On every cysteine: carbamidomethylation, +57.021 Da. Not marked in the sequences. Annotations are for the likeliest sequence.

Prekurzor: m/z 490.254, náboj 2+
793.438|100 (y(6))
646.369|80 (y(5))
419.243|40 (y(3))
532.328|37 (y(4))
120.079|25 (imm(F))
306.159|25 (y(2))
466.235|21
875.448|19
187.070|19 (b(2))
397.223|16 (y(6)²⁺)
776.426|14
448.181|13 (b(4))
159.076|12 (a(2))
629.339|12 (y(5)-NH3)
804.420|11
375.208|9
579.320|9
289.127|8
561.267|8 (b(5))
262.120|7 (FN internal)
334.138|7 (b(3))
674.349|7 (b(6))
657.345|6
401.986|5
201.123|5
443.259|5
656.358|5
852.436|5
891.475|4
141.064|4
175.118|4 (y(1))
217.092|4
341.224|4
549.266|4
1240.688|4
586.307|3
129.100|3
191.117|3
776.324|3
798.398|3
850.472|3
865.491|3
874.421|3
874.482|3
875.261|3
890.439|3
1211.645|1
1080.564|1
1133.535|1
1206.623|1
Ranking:
1. DAFNLLMR (prob. 0.99)
PTMs: none
Elemental formula: C43H70N12O12S
Matched intensity: 69%
Bond coverage: 6 of 7
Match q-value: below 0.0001

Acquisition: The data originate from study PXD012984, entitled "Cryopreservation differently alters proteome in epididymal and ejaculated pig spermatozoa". Sample species: Sus scrofa domesticus. Sample details: material: spermatozoa. Digestion: trypsin. Source instrument: TripleTOF 5600.